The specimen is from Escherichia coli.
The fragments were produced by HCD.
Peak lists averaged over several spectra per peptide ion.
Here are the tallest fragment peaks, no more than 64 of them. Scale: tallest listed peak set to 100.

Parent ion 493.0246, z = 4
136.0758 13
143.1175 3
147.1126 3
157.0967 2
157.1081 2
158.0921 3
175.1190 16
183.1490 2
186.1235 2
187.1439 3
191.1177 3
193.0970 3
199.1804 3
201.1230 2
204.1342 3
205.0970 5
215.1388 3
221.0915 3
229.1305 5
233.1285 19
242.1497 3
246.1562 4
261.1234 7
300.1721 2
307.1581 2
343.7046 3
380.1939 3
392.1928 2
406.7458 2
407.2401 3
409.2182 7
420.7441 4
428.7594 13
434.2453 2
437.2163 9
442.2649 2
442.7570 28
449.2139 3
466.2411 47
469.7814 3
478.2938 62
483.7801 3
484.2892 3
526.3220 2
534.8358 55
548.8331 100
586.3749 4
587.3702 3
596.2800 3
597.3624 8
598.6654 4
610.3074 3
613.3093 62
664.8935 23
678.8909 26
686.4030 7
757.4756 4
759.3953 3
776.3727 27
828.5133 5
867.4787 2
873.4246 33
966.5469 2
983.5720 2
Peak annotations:
548.8331,b11++
613.3093,y5+
466.2411,y4+
873.4246,y7+
442.7570,b9++
776.3727,y6+
678.8909,b13++
233.1285,PY-CO internal
175.1190,y1+
136.0758,immonium Y
437.2163,y7++
597.3624,b12++
261.1234,PY internal
409.2182,y3+
205.0970,FG internal
229.1305,y2-NH3+
246.1562,y2+
158.0921,b3++
187.1439,IT-CO internal
484.2892,b10-NH3++ isotope
596.2800,y5-NH3+
193.0970,GY-CO internal
483.7801,b10-NH3++
215.1388,IT internal
449.2139,y4-NH3+
221.0915,GY internal
407.2401,b8++
867.4787,b9-NH3+
307.1581,y5++
983.5720,b10+
966.5469,b10-NH3+
392.1928,y3-NH3+
434.2453,b9-NH3++
157.1081,y1-H2O+
300.1721,b6++
Proposed peptide: RASAGRITAVIPYFGYAR (confident, 99%)
PTMs: none
Molecular formula: C90H141N27O23
Theoretical neutral mass: 1968.0694 Da
Bonds covered: 12 of 17
Protein's organism: Escherichia coli
Order not fixed by the main ion series: R1-S3, A4-R6, I7-T8